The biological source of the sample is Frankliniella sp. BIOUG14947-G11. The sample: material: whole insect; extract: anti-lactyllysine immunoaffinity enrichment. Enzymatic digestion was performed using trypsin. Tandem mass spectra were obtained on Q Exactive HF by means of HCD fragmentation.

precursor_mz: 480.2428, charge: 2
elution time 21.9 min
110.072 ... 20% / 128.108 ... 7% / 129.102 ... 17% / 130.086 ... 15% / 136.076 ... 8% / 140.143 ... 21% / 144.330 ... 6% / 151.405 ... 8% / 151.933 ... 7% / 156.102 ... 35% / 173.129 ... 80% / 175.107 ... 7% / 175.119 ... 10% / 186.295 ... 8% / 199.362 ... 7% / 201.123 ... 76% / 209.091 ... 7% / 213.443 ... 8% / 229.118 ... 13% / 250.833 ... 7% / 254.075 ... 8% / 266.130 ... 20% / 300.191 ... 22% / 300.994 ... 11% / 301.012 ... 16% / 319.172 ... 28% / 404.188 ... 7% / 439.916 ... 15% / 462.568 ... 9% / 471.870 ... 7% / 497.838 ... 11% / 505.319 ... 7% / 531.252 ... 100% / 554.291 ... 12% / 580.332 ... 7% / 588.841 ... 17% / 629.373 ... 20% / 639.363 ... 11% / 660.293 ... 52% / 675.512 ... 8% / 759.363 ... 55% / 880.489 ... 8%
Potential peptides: {"SLVEPDGSR": 0.99}
PTMs: none; Chemical formula: C39H66N12O16; Monoisotopic mass: 958.4720 Da; Precursor error: -1.0 ppm; Bond coverage: 5 of 8; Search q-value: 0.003; Measured neutral mass: 958.471 Da; Termini: one end was not made by the enzyme; Order not shown by the fragments: S1-L2, P5-D6, G7-S8
Fragment ions:
110.072 ... 20% "unassigned" / 128.108 ... 7% "unassigned" / 129.102 ... 17% "unassigned" / 130.086 ... 15% "unassigned" / 136.076 ... 8% "unassigned" / 140.143 ... 21% "unassigned" / 144.330 ... 6% "unassigned" / 151.405 ... 8% "unassigned" / 151.933 ... 7% "unassigned" / 156.102 ... 35% "unassigned" / 173.129 ... 80% "a2" / 175.107 ... 7% "unassigned" / 175.119 ... 10% "y1" / 186.295 ... 8% "unassigned" / 199.362 ... 7% "unassigned" / 201.123 ... 76% "b2" / 209.091 ... 7% "y4-NH3++" / 213.443 ... 8% "unassigned" / 229.118 ... 13% "internal VE" / 250.833 ... 7% "unassigned" / 254.075 ... 8% "unassigned" / 266.130 ... 20% "y5++" / 300.191 ... 22% "b3" / 300.994 ... 11% "unassigned" / 301.012 ... 16% "unassigned" / 319.172 ... 28% "y3" / 404.188 ... 7% "unassigned" / 439.916 ... 15% "unassigned" / 462.568 ... 9% "unassigned" / 471.870 ... 7% "unassigned" / 497.838 ... 11% "unassigned" / 505.319 ... 7% "unassigned" / 531.252 ... 100% "y5" / 554.291 ... 12% "unassigned" / 580.332 ... 7% "unassigned" / 588.841 ... 17% "unassigned" / 629.373 ... 20% "unassigned" / 639.363 ... 11% "unassigned" / 660.293 ... 52% "y6" / 675.512 ... 8% "unassigned" / 759.363 ... 55% "y7" / 880.489 ... 8% "unassigned"